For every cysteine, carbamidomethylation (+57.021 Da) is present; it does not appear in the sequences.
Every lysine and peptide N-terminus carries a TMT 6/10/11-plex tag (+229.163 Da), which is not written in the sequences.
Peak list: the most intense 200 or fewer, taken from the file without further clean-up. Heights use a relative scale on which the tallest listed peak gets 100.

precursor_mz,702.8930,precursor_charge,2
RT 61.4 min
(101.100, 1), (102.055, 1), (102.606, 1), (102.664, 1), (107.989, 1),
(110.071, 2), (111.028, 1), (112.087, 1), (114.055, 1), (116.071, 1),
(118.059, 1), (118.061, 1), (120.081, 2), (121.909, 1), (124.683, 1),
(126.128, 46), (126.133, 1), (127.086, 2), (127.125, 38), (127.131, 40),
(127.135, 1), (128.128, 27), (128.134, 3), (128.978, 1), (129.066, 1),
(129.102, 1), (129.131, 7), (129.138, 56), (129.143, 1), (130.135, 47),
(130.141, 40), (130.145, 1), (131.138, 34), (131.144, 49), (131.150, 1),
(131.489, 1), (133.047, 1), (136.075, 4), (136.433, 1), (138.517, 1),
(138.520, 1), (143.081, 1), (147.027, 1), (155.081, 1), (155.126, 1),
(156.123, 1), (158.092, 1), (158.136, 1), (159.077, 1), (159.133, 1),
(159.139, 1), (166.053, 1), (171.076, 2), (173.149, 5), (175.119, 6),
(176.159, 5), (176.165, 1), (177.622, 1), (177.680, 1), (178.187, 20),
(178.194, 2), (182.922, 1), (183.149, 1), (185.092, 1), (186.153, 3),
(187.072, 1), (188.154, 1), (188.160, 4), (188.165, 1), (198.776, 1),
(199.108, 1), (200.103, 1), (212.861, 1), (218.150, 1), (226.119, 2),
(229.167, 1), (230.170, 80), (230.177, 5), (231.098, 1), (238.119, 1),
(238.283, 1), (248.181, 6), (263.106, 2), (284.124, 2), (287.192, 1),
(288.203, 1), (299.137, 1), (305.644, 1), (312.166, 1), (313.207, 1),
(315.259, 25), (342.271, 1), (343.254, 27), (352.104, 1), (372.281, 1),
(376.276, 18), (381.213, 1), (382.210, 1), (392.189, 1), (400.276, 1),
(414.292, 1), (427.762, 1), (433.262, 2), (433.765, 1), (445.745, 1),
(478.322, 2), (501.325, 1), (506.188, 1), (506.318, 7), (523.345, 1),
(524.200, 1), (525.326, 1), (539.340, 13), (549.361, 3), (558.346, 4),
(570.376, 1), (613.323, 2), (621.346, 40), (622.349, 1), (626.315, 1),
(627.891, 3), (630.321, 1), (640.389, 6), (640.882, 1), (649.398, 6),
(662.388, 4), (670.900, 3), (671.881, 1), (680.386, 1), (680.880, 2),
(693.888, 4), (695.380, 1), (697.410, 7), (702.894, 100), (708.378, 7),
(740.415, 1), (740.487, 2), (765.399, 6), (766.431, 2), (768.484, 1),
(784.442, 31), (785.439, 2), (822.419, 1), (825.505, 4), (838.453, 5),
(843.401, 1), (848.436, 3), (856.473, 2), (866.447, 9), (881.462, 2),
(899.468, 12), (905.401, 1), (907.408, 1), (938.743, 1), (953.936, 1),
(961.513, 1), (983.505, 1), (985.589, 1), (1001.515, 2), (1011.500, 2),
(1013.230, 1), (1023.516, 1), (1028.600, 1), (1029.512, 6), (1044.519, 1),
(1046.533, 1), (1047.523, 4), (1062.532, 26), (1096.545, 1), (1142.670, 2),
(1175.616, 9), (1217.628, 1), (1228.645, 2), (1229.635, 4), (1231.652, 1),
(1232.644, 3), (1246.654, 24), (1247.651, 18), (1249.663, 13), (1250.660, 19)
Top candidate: IYDSGTYK, 99%
Modifications: only the fixed ones | Formula: C59[13C]8H103N11[15N]2O19 | Precursor mass error: +0.9 ppm | Intensity explained: 74% | Protein: Platelet endothelial cell adhesion molecule (PECAM1, P16284) | Protein positions: 101-108 | Organism: Homo sapiens | Neutral mass: 1403.771 Da | Order not shown by the fragments: none
Fragment annotation:
m/z 126.128: reporter ion
m/z 126.133: reporter ion
m/z 127.125: reporter ion
m/z 127.131: reporter ion
m/z 127.135: reporter ion
m/z 128.128: reporter ion
m/z 128.134: reporter ion
m/z 129.131: reporter ion
m/z 129.138: reporter ion
m/z 129.143: reporter ion
m/z 130.135: reporter ion
m/z 130.141: reporter ion
m/z 130.145: reporter ion
m/z 131.138: reporter ion
m/z 131.144: reporter ion
m/z 131.150: reporter ion
m/z 136.075: imm. Y
m/z 159.077: int. GT
m/z 230.170: intact tag
m/z 315.259: a1
m/z 343.254: b1
m/z 376.276: y1
m/z 478.322: a2
m/z 506.318: b2
m/z 539.340: y2
m/z 621.346: b3
m/z 622.349: b3 isotope
m/z 640.389: y3
m/z 680.386: y4-NH3
m/z 693.888: prec-H2O++
m/z 697.410: y4
m/z 702.894: prec++
m/z 708.378: b4
m/z 765.399: b5
m/z 766.431: y5-H2O
m/z 784.442: y5
m/z 785.439: y5 isotope
m/z 838.453: a6
m/z 848.436: b6-H2O
m/z 866.447: b6
m/z 881.462: y6-H2O
m/z 899.468: y6
m/z 1001.515: a7
m/z 1011.500: b7-H2O
m/z 1029.512: b7
m/z 1044.519: y7-H2O
m/z 1062.532: y7

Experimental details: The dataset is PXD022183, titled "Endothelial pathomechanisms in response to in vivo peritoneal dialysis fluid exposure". The sample analysed here came from Homo sapiens. Digestion: trypsin. Acquired on Q Exactive with HCD.